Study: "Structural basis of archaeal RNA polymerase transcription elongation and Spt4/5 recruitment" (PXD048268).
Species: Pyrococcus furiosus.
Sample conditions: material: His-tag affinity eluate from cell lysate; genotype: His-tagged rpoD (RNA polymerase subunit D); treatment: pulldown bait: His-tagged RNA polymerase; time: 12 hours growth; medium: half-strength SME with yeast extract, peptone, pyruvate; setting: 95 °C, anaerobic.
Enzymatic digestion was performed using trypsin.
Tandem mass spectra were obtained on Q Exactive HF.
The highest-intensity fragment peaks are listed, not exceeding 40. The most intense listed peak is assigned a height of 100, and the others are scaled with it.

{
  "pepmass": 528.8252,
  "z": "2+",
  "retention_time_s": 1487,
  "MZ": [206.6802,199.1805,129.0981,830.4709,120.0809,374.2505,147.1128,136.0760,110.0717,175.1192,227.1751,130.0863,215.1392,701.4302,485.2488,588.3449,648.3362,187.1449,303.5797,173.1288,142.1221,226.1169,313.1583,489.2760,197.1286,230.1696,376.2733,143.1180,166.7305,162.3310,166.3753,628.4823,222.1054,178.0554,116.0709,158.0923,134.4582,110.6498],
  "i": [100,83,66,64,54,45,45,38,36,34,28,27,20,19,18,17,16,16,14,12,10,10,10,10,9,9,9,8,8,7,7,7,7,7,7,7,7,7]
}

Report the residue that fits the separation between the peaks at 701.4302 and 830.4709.
Gap: 129.0407 | Match: glutamate (E) | Residue mass: 129.0426

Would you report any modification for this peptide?
No modification to report.

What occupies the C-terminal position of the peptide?
Lysine, written K.

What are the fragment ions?
y1 +K at 147.11, y3 +AR at 374.25, y4 +D at 489.28, y5 +V at 588.34, y6 +I at 701.43, y7 +E at 830.47, b2 +II at 227.18, y1-NH3 at 130.09, a2 at 199.18

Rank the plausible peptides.
IIEIVDARK
Est. probability: 99%
Could also be: -

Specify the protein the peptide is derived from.
DNA-directed RNA polymerase subunit Rpo1C (rpo1C, Q8U0M5), residues 103 to 111.

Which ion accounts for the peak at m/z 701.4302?
m/z 701.4302 is assigned as y6, that is, the last 6 residues (IVDARK), charge 1+.